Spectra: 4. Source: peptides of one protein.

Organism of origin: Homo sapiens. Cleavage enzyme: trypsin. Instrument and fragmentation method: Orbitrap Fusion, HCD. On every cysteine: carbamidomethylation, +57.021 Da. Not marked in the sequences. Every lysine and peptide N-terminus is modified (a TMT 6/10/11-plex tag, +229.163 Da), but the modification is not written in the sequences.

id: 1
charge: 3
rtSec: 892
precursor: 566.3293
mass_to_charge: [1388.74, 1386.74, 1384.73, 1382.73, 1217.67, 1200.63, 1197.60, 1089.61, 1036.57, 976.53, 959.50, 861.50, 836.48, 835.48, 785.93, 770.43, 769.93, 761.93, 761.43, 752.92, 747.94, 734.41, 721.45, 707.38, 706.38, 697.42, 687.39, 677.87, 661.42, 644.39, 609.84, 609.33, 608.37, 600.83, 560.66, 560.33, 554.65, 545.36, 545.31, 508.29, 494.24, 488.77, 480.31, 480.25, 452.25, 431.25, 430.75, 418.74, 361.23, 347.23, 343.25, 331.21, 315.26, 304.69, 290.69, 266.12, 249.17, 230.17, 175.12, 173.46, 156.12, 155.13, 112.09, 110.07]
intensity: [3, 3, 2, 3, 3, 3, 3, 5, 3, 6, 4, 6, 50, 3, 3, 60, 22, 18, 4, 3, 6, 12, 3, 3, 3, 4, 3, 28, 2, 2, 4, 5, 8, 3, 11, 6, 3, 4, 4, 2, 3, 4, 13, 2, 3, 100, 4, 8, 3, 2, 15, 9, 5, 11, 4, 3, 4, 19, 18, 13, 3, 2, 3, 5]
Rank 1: LHQLDAEKER - very high, 99%
Marked peaks: 110.07 -> imm H, 112.09 -> imm R-NH3, 175.12 -> y1, 230.17 -> whole tag, 266.12 -> internal HQ, 304.69 -> b3++, 315.26 -> a1, 331.21 -> y3++, 343.25 -> b1, 361.23 -> b4++, 418.74 -> b5++, 431.25 -> y5++, 452.25 -> y9+++, 480.25 -> y6-NH3++, 480.31 -> b2, 488.77 -> y6++, 494.24 -> internal HQLD, 545.31 -> y7++, 560.33 -> parent-H2O+++, 560.66 -> parent-NH3+++, 600.83 -> y8-NH3++, 608.37 -> b3, 644.39 -> y3-NH3, 661.42 -> y3, 677.87 -> y9++, 687.39 -> internal AEKE, 697.42 -> b8++, 721.45 -> b4, 761.93 -> b9++, 836.48 -> b5, 861.50 -> y5, 959.50 -> y6-NH3, 976.53 -> y6, 1036.57 -> b7, 1089.61 -> y7, 1200.63 -> y8-NH3, 1217.67 -> y8

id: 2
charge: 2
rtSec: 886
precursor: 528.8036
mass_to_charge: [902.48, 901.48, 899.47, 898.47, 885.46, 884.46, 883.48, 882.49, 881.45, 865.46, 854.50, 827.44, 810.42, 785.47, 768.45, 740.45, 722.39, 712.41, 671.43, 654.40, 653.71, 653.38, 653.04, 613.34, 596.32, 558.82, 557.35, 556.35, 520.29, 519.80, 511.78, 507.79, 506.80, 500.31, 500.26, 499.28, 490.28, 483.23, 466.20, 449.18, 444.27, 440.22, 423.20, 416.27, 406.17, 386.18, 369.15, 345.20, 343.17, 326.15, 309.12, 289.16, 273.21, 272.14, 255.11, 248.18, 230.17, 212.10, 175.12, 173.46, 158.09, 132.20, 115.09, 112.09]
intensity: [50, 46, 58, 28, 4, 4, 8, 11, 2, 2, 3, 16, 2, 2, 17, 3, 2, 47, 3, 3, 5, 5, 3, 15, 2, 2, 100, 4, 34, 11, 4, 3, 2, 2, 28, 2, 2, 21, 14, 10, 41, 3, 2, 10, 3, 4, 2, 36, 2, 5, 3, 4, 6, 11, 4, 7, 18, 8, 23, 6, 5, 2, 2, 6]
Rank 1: DVLPNNR - very high, 99%
Marked peaks: 112.09 -> imm R-NH3, 158.09 -> y1-NH3, 175.12 -> y1, 212.10 -> internal PN, 230.17 -> whole tag, 272.14 -> y2-NH3, 289.16 -> y2, 326.15 -> internal PNN, 345.20 -> b1, 386.18 -> y3-NH3, 416.27 -> a2, 444.27 -> b2, 483.23 -> y4-NH3, 500.26 -> y4, 519.80 -> parent-H2O++, 520.29 -> parent-NH3++, 557.35 -> b3, 596.32 -> y5-NH3, 613.34 -> y5, 654.40 -> b4, 712.41 -> y6, 740.45 -> a5, 768.45 -> b5, 854.50 -> a6, 865.46 -> b6-NH3, 882.49 -> b6

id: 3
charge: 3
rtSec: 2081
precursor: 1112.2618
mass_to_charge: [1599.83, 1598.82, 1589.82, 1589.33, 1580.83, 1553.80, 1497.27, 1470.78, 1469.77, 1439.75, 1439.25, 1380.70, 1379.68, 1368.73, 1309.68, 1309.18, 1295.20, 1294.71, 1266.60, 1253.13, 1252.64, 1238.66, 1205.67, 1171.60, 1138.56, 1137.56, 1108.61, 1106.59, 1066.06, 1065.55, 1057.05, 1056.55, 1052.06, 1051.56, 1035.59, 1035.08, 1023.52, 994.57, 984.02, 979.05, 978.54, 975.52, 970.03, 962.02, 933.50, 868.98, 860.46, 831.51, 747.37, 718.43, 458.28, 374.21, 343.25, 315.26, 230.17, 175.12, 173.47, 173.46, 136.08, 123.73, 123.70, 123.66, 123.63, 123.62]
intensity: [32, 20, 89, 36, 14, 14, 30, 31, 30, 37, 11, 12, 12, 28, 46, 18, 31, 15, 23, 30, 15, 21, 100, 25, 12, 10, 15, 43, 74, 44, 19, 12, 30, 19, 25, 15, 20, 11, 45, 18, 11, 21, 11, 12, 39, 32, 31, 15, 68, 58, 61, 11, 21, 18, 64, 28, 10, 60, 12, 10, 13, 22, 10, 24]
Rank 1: LDSSDIYNELKETYPNYLPLYVAR - very high, 99%
Marked peaks: 136.08 -> imm Y, 175.12 -> y1, 230.17 -> whole tag, 315.26 -> a1, 343.25 -> b1, 374.21 -> internal YLP, 458.28 -> b2, 718.43 -> y6, 747.37 -> b5, 831.51 -> y7, 860.46 -> b6, 868.98 -> b11++, 933.50 -> b12++, 970.03 -> y14-NH3++, 975.52 -> b13-NH3++, 978.54 -> y14++, 979.05 -> y14++ 13C, 984.02 -> b13++, 994.57 -> y8, 1023.52 -> b7, 1035.08 -> y15++, 1035.59 -> y15++ 13C, 1056.55 -> b14-H2O++, 1057.05 -> b14-H2O++ 13C, 1065.55 -> b14++, 1066.06 -> b14++ 13C, 1106.59 -> parent-NH3+++, 1108.61 -> y9, 1137.56 -> b8, 1138.56 -> b8 13C, 1205.67 -> y10, 1252.64 -> b17++, 1253.13 -> b17++ 13C, 1266.60 -> b9, 1294.71 -> y19++, 1295.20 -> y19++ 13C, 1309.18 -> b18++, 1309.68 -> b18++ 13C, 1368.73 -> y11, 1379.68 -> b10, 1439.25 -> y22++, 1439.75 -> y22++ 13C, 1469.77 -> y12, 1470.78 -> y12 13C, 1580.83 -> b23++, 1598.82 -> y13, 1599.83 -> y13 13C

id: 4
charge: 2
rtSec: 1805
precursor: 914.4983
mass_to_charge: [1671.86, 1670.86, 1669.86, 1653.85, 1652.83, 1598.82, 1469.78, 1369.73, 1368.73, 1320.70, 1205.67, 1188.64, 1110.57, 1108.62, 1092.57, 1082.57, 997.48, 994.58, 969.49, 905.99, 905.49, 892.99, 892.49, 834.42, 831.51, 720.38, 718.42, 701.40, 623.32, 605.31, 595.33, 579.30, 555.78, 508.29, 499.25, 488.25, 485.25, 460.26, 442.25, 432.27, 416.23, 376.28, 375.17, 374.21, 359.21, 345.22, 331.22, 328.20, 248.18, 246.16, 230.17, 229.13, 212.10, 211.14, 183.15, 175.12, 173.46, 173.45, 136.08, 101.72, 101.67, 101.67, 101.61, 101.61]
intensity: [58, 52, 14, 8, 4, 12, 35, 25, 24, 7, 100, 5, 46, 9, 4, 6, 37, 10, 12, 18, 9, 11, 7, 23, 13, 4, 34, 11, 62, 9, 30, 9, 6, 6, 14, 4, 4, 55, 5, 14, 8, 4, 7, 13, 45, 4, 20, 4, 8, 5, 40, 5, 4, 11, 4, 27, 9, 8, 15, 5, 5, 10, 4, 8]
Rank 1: ETYPNYLPLYVAR - very high, 99%
Marked peaks: 136.08 -> imm Y, 175.12 -> y1, 183.15 -> internal LP-CO, 211.14 -> internal LP, 212.10 -> internal PN, 229.13 -> y2-NH3, 230.17 -> whole tag, 246.16 -> y2, 328.20 -> y3-NH3, 331.22 -> a1, 345.22 -> y3, 359.21 -> b1, 374.21 -> internal YLP, 375.17 -> internal YPN, 432.27 -> a2, 442.25 -> b2-H2O, 460.26 -> b2, 488.25 -> internal PNYL, 508.29 -> y4, 595.33 -> a3, 605.31 -> b3-H2O, 623.32 -> b3, 701.40 -> y6-NH3, 718.42 -> y6, 720.38 -> b4, 831.51 -> y7, 834.42 -> b5, 905.49 -> parent-H2O++, 905.99 -> parent-NH3++, 969.49 -> a6, 994.58 -> y8, 997.48 -> b6, 1082.57 -> a7, 1108.62 -> y9, 1110.57 -> b7, 1188.64 -> y10-NH3, 1205.67 -> y10, 1320.70 -> b9, 1368.73 -> y11, 1369.73 -> y11 13C, 1469.78 -> y12

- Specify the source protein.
  Tripeptidyl-peptidase 2 (TPP2, P29144).

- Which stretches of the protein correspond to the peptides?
  DVLPNNR (811-817), LDSSDIYNELKETYPNYLPLYVAR (1036-1059), ETYPNYLPLYVAR (1047-1059), LHQLDAEKER (1060-1069).

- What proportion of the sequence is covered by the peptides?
  Sequence coverage: 41/1249 residues, 3%.